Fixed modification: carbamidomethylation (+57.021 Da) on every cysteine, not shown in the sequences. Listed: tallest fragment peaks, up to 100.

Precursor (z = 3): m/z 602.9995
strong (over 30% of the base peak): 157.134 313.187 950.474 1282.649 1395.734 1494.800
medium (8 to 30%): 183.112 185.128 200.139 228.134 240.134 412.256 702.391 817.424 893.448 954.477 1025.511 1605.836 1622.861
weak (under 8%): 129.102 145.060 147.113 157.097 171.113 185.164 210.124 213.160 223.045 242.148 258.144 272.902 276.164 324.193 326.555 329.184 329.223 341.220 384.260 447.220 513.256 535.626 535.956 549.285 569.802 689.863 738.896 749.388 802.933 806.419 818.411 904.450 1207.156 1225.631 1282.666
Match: AIQVLGSIAHDVRGNEK [high]
Modified residues: none | Theoretical neutral mass: 1805.9748 Da | Precursor error: +1.0 ppm | Matched intensity: 82% | Bond coverage: 12 of 16 | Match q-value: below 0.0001 | Precursor neutral mass: 1805.977 Da | Stretches of unproven order: A1-I2, V12-R13, G14-E16
Labelled peaks: 157.134 -> a2, 313.187 -> b3, 1282.649 -> y12, 1395.734 -> y13, 1494.800 -> y14, 185.128 -> b2, 1605.836 -> y15-NH3, 954.477 -> y8, 200.139 -> int QV-CO, 702.391 -> y6, 1622.861 -> y15, 1025.511 -> y9, 817.424 -> y7, 412.256 -> b4, 228.134 -> int QV, 129.102 -> y1-H2O, 1225.631 -> y11, 242.148 -> int IQ, 258.144 -> y2-H2O, 569.802 -> y10++, 802.933 -> y15-H2O++, 384.260 -> a4, 185.164 -> int VL-CO, 147.113 -> y1, 738.896 -> y14-H2O++, 689.863 -> y13-NH3++, 513.256 -> y9++, 171.113 -> int LG, 329.184 -> int GSIA, 213.160 -> int VL, 341.220 -> int IQV, 447.220 -> y4, 145.060 -> int GS

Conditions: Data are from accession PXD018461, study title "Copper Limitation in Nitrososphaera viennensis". The biological material was derived from Nitrososphaera viennensis EN76. Recorded for this sample: strain: EN76; material: cells; treatment: copper limitation (TETA chelator); time: 13 days; extract: TRIzol protein extract. Digestion: trypsin. These spectra were measured on Q Exactive Plus. The software merged each recognised isotope cluster into one peak at charge 1.